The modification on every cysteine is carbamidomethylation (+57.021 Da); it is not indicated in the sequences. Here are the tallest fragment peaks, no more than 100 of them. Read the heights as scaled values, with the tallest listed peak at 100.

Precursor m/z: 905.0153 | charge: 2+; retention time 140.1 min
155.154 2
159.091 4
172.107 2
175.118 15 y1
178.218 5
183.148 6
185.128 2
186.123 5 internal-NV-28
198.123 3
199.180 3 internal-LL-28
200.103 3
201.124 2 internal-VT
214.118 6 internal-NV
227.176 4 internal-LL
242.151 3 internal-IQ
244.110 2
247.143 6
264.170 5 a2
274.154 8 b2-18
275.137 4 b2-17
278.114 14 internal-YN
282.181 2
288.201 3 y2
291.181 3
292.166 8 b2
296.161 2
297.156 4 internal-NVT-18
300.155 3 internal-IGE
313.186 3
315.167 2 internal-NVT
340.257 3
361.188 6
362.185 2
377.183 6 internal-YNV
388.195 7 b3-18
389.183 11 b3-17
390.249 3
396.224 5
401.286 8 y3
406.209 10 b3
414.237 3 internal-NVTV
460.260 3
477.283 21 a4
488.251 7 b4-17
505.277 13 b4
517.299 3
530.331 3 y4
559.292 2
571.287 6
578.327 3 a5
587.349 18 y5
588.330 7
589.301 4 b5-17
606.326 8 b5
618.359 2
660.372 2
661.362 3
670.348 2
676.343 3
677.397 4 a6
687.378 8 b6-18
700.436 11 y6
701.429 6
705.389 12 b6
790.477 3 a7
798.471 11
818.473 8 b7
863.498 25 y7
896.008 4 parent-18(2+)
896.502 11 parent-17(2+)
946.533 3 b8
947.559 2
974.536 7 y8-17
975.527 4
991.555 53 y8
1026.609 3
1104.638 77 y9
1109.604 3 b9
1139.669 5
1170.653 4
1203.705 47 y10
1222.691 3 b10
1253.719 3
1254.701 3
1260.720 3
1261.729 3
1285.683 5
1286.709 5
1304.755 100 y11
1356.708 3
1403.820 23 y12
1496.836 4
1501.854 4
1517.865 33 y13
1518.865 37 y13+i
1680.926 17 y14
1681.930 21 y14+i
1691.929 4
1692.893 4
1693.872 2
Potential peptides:
  KYNVTVIQYIGELLR | secure
Mods: none; Chemical formula: C84H137N21O23; Calculated monoisotopic mass: 1808.0196 Da; Error: -2.0 ppm; Matched intensity: 80%; Protein match: Long-chain fatty acid transport protein 2 (SLC27A2, O14975); Residues: 303-317; Organism: Homo sapiens

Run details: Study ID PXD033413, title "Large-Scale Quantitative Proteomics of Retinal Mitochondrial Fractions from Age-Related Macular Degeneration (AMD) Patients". Sample source (organism): Homo sapiens. Sample details: material: retinal pigment epithelium, organelle-enriched fraction; clinical group: early AMD (Minnesota Grading System stage 2). The digestion used trypsin. Spectra from Orbitrap Fusion Lumos.